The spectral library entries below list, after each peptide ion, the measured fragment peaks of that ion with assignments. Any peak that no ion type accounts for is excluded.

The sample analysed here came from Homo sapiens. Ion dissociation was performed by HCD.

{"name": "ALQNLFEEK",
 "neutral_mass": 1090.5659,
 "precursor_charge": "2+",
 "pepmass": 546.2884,
 "moz": [120.0810,129.1023,130.0864,147.1126,157.1336,185.1288,258.1445,276.1541,277.1171,387.1868,405.1982,445.2247,552.2637,665.3526,779.3937,889.4429,890.4273,907.4482],
 "i": [356,222,58,195,999,293,193,254,59,237,194,390,340,177,605,139,452,500],
 "ion": ["F immonium","y1-H2O","y1-NH3","y1","a2","b2","y2-H2O","y2","internal FE","y3-H2O","y3","y7-H2O++","y4","y5","y6","y7-H2O","y7-NH3","y7"]}
Est. probability: 99%